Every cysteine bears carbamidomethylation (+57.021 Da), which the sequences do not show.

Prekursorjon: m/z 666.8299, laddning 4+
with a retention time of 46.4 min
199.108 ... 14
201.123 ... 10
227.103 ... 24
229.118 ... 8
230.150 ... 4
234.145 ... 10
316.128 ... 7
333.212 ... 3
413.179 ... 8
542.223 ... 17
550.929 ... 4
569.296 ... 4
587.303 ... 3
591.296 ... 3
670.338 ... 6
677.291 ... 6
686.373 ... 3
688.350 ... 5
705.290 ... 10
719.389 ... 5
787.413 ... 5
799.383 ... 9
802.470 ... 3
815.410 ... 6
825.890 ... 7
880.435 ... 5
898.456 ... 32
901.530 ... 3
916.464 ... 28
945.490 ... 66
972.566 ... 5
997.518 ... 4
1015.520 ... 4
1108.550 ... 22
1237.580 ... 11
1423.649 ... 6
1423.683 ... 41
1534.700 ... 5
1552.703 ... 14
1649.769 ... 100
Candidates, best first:
1. VETKLDETVPEWEYPEKEEVSK | 99%
Molecular formula: C119H182N26O43 | Precursor error: +1.9 ppm | Bond coverage: 14 of 21 | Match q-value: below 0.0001 | Source protein: CRAL-TRIO domain-containing protein (SMACR_03703, A0A8S9A4I2) | Species: Sordaria macrospora | Residues whose order the peaks leave open: V1-E2, T3-D6, P15-E16, S21-K22
Peak labels:
m/z 234.145: y2
m/z 333.212: y3
m/z 591.296: y5
m/z 719.389: y6
m/z 945.490: y8
m/z 1108.550: y9
m/z 1237.580: y10
m/z 1423.683: y11
m/z 1552.703: y12
m/z 1649.769: y13
m/z 229.118: b2
m/z 686.373: b6
m/z 815.410: b7
m/z 916.464: b8
m/z 1015.520: b9
m/z 1534.700: y12-H2O
m/z 898.456: b8-H2O
m/z 997.518: b9-H2O
m/z 201.123: a2
m/z 787.413: a7
m/z 199.108: internal PE-CO
m/z 227.103: internal PE
m/z 230.150: internal TK
m/z 316.128: internal EW
m/z 413.179: internal PEW
m/z 542.223: internal PEWE
m/z 705.290: internal PEWEY

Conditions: The specimen is from Sordaria macrospora. Sample details: strain: R19027 (wild type); genotype: wild type; genome: PRJNA391581; material: mycelium; time: 7 days; medium: BMM liquid medium; method: trypsin digestion, pH 8. For digestion, trypsin was used.